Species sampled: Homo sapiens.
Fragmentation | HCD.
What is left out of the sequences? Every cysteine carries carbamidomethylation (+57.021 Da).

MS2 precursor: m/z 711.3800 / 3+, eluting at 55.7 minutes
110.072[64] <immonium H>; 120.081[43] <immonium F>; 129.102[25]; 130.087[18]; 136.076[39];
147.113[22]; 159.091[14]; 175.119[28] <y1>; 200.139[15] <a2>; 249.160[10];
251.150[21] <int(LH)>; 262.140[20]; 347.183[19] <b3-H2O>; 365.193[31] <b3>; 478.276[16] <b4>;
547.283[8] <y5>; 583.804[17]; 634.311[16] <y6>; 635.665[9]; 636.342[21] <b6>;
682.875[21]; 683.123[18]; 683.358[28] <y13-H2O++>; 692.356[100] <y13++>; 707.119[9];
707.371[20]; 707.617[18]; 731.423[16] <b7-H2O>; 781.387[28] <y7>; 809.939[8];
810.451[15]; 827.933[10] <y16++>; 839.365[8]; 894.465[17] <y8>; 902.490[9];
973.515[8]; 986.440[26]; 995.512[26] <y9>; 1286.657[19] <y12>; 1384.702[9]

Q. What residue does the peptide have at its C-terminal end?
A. R, arginine.

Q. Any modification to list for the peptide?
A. No, none.

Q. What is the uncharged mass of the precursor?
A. 2131.118 Da; that is (m/z − 1.00728) times 3.

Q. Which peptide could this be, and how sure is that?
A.
1. NLHLASLPPGHTLFSGISDR [0.99]